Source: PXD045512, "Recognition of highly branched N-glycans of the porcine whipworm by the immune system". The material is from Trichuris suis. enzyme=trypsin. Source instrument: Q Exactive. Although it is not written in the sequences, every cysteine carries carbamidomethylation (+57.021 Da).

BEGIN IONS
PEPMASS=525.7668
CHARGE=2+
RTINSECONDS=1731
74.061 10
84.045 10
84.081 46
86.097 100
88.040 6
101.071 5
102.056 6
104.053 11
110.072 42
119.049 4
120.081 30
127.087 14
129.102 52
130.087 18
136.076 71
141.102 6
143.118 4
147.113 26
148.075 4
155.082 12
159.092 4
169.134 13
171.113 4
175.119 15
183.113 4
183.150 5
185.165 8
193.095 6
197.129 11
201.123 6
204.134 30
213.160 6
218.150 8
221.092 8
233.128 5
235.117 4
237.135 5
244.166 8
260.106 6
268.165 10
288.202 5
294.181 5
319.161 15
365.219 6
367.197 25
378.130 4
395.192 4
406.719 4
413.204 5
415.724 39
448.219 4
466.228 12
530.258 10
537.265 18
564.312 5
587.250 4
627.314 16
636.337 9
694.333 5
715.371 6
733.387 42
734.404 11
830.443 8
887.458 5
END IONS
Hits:
  YGPPVAFDGK, 99%
Modifications: none
Molecular formula: C50H71N11O14
Precursor error: +0.8 ppm
Explained intensity: 64%
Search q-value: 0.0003
Source protein: Strictosidine synthase conserved region domain-containing protein (M513_07435, A0A085NCC8)
Protein's organism: Trichuris suis
Residues whose order the peaks leave open: none
Ion assignments:
ion	m/z
immonium Y	136.076
y1-18	129.102
immonium K-17	84.081
y7	733.387
y8^2+	415.724
immonium F	120.081
y2	204.134
y1	147.113
y7^2+	367.197
y1-17	130.087
y5	537.265
internal PPVAFD	627.314
y3	319.161
internal GP-28	127.087
internal PV-28	169.134
internal GP	155.082
y4	466.228
internal PV	197.129
internal PVAFD	530.258
internal PVA	268.165
y6	636.337
b2	221.092
y8	830.443
a2	193.095
internal PPVA	365.219
y7-18	715.371
immonium D	88.040
internal PPV	294.181
y9	887.458
y4-18	448.219
internal VA	171.113
internal VA-28	143.118
y8-18^2+	406.719